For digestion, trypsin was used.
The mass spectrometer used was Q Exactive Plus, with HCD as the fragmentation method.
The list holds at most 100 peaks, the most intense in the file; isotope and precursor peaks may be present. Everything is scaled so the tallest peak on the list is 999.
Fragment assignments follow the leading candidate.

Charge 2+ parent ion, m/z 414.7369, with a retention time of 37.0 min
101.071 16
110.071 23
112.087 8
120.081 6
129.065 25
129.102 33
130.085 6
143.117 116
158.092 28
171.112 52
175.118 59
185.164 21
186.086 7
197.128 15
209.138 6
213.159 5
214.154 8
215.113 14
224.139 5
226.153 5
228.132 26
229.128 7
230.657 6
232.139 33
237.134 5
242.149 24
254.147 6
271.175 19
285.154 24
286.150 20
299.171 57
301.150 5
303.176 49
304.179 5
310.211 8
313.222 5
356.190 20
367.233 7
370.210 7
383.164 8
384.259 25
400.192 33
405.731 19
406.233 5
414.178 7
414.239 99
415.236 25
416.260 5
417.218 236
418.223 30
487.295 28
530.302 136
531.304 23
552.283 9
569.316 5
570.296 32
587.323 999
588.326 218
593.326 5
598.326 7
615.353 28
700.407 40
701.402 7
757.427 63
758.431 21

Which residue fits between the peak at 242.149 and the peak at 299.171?
The two peaks differ by 57.022; this matches glycine (G), residue mass 57.021.

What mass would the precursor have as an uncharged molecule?
827.459 Da; that is (m/z − 1.00728) times 2.

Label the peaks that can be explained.
101.07,a2
112.09,imm(R-NH3)
129.07,b2
143.12,internal GI-CO
158.09,y1-NH3
171.11,internal GI
175.12,y1
186.09,internal NA
214.15,a3
215.11,y2-NH3
224.14,b3-H2O
228.13,internal IN
232.14,y2
242.15,b3
271.18,a4
285.15,internal GIN
286.15,y3-NH3
299.17,b4
303.18,y3
304.18,y3 M+1
356.19,internal GINA
400.19,y4-NH3
405.73,prec-H2O^2
406.23,prec-H2O^2 M+1
417.22,y4
418.22,y4 M+1
530.30,y5
531.30,y5 M+1
570.30,y6-NH3
587.32,y6
588.33,y6 M+1
700.41,y7
757.43,y8
758.43,y8 M+1

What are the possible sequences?
AGIGINAGR [confident, 99%]

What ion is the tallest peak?
Peak m/z 587.323 -> y6: the last 6 residues (GINAGR), charge 1+.

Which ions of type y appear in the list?
y1, y2, y3, y4, y5, y6, y7 and y8.

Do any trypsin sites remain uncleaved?
None.